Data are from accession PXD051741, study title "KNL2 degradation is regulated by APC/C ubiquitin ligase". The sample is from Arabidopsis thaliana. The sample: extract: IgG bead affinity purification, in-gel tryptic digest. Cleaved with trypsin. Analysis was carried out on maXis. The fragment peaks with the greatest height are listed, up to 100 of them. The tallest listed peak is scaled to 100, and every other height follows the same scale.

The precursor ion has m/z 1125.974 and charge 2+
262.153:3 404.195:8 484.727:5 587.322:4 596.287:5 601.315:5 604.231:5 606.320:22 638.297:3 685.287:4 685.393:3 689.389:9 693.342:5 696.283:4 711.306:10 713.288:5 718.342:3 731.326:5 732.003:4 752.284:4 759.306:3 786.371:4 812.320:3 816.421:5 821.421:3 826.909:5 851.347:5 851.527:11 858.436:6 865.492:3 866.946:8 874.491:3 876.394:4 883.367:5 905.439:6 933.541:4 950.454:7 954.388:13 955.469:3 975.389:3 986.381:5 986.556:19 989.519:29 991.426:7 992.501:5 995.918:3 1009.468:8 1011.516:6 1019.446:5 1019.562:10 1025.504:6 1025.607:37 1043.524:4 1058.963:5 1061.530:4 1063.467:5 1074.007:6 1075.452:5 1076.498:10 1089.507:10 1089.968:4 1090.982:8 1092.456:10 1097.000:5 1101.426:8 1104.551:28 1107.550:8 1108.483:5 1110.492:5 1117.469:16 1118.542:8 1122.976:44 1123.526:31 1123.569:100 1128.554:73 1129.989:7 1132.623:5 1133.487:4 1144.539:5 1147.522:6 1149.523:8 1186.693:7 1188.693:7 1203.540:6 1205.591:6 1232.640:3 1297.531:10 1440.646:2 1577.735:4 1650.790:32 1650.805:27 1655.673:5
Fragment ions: 596.287 -> y5; 711.306 -> y6; 883.367 -> y8; 1101.426 -> y10; 851.347 -> y16(2+); 713.288 -> b8; 954.388 -> b11; 1297.531 -> b14; 1655.673 -> b18; 1117.469 -> precursor-NH3(2+)
Call: YTGGGGGYGPSPVM[Oxidation]AGDN[Deamidated]SGYNR
Conf.: 0.65
Neutral mass: 2249.933 Da